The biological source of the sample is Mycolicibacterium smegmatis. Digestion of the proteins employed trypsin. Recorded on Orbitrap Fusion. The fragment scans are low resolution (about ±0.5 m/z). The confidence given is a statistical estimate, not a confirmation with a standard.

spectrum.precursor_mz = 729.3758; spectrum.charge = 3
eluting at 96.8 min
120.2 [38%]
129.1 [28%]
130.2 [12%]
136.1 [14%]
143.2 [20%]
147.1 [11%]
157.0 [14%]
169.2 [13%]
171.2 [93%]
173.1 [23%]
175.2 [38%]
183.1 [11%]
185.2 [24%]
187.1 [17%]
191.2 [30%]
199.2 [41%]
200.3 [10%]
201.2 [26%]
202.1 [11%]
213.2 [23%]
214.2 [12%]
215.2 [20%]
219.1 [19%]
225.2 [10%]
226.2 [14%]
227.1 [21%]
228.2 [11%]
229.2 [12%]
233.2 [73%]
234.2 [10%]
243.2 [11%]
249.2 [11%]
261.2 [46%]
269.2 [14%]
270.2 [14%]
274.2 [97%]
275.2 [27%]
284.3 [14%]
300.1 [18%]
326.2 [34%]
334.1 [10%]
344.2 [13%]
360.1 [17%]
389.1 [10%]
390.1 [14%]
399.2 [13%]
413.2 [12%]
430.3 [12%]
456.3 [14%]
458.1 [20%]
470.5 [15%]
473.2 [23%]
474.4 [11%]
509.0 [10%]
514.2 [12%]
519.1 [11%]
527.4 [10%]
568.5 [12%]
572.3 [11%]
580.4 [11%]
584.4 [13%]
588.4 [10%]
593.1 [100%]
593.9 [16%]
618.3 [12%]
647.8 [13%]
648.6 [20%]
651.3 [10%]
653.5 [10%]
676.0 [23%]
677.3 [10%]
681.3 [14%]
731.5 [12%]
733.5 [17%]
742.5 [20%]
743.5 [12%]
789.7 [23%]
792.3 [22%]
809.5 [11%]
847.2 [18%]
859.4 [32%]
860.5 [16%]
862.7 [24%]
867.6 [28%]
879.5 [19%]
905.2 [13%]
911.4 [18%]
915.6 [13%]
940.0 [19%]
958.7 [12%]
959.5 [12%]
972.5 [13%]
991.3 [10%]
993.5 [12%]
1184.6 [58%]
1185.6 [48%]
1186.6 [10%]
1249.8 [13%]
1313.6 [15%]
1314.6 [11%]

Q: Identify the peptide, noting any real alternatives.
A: LFETLVAVEPEVEHGFDVR - confident, 99%

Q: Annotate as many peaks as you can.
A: 120.2 -> F immonium; 175.2 -> y1; 233.2 -> a2; 243.2 -> b2-H2O; 261.2 -> b2; 274.2 -> y2; 390.1 -> b3; 593.1 -> y10(2+); 742.5 -> y13(2+); 859.4 -> y7; 860.5 -> y7 isotope; 1184.6 -> y10; 1185.6 -> y10 isotope; 1313.6 -> y11; 1314.6 -> y11 isotope

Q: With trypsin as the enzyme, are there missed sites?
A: It has none.